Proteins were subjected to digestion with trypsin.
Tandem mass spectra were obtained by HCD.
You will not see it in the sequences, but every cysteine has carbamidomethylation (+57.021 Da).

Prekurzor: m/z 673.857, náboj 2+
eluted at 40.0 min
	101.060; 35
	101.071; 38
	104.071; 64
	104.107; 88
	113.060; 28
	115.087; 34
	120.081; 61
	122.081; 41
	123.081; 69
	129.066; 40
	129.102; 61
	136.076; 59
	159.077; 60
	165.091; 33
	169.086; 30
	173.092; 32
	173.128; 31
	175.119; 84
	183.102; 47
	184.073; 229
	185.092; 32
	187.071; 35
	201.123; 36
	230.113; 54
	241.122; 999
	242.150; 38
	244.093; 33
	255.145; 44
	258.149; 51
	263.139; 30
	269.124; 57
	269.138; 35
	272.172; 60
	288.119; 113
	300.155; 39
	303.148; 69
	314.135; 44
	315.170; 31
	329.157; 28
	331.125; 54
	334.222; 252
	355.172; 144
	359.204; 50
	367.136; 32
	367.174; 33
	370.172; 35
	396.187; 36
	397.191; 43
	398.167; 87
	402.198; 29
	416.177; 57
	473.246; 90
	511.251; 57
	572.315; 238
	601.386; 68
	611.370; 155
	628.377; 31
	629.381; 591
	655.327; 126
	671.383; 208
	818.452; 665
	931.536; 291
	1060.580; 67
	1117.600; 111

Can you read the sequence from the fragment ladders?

The precursor ion at m/z 673.857 carries charge 2+, so its neutral mass is 1345.699 Da.

The y-ion series, read from the C-terminus, with a start of 19.018 (water plus a proton):
y1 175.119: +156.101 = R
y2 272.172: +97.053 = P
y3 359.204: +87.032 = S
y4 473.246: +114.042 = N
y5 572.315: +99.069 = V
y6 671.383: +99.068 = V
y7 818.452: +147.069 = F
y8 931.536: +113.084 = L/I
y9 1060.580: +129.044 = E
y10 1117.600: +57.020 = G
The last y ion falls 229.11 short of MH+, which corresponds to a gap that may be Q + T (this step gives no order)

The b ladder begins at 1.007 (a proton) and is read from the N-terminus:
b ion 129.066: +128.059 = a gap that may be Q, or A + G (this step gives no order)
b ion 230.113: +101.047 = T
b ion 416.177: +186.064 = a gap that may be W, or A + D, or E + G (this step gives no order)

Reading, N- to C-terminus: <128.059>TGELFVVNSPR (unresolved stretches are given as masses). L = Leu or Ile.

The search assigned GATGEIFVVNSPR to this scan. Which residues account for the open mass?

128.059 = GA (calculated 128.059)
Its calculated mass is 1345.699 Da, and the precursor gives 1345.699.

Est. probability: 99%
Peak annotations: {"y1 +R": 175.119, "y2 +P": 272.172, "y3 +S": 359.204, "y4 +N": 473.246, "y5 +V": 572.315, "y6 +V": 671.383, "y7 +F": 818.452, "y8 +I": 931.536, "y9 +E": 1060.580, "y10 +G": 1117.600, "b2 +GA": 129.066, "b3 +T": 230.113, "b5 +GE": 416.177, "y2-NH3": 255.145, "b4-H2O": 269.124, "b5-H2O": 398.167, "b6-H2O": 511.251, "a2": 101.071, "TGE internal": 288.119, "GEI internal": 300.155, "imm(F)": 120.081}